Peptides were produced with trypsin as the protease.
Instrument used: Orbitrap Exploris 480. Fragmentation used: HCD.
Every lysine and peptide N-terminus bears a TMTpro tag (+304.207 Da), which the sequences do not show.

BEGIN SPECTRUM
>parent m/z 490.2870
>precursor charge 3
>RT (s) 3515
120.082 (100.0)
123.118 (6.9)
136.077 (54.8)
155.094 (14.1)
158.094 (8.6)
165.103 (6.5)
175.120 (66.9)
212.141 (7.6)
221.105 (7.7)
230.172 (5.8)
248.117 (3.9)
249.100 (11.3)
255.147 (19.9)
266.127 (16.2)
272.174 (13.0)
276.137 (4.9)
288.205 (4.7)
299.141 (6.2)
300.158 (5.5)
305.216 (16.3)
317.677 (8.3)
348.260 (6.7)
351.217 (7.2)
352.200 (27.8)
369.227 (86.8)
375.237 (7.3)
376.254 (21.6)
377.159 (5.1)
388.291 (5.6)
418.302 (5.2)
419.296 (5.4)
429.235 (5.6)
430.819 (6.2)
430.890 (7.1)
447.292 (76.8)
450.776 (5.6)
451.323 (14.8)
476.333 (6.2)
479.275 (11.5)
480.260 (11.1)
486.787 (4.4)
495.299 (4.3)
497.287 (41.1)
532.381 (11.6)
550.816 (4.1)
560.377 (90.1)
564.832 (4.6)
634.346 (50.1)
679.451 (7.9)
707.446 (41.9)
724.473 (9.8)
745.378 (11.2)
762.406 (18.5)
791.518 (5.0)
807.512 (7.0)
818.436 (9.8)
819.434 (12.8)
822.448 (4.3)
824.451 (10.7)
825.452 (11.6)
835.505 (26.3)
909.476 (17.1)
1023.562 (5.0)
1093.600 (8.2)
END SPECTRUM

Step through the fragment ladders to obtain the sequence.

The 3+ precursor at m/z 490.2870 corresponds to a neutral mass of 1467.839 Da.

Here is the y series, read from the C-terminus and starting from water plus a proton (19.018):
y1 175.120: +156.102 = R
y2 272.174: +97.054 = P
y3 369.227: +97.053 = P
y4 497.287: +128.060 = Q
y5 634.346: +137.059 = H
y6 762.406: +128.060 = Q
y7 909.476: +147.070 = F
y9 1093.600: +184.124 = a gap (could be A + L/I, in either order)
Taking the last y ion from MH+ leaves 375.25 = A with the terminal +304.21

b ions, from the N-terminus, starting at a proton (1.007):
b1 376.254: +375.247 = A with the terminal +304.21
b2 447.292: +71.038 = A
b3 560.377: +113.085 = L/I
b4 707.446: +147.069 = F
b5 835.505: +128.059 = Q

Result: AALFQHQPPR, 1467.827 Da (calculated). These steps cannot tell L from I.

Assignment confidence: confident, 99%
Labelled peaks: F immonium = 120.08; y1-NH3 = 158.09; y1 = 175.12; y2-NH3 = 255.15; internal-QH = 266.13; y2 = 272.17; internal-FQ = 276.14; tag ion = 305.22; y5^2 = 317.68; a1 = 348.26; y3-H2O = 351.22; y3-NH3 = 352.20; y3 = 369.23; b1 = 376.25; a2 = 419.30; b2 = 447.29; y4-H2O = 479.28; y4-NH3 = 480.26; b6^2 = 486.79; y4 = 497.29; a3 = 532.38; b7^2 = 550.82; b3 = 560.38; y5 = 634.35; a4 = 679.45; b4 = 707.45; y6-NH3 = 745.38; y6 = 762.41; a5 = 807.51; b5 = 835.51; y7 = 909.48; y9 = 1093.60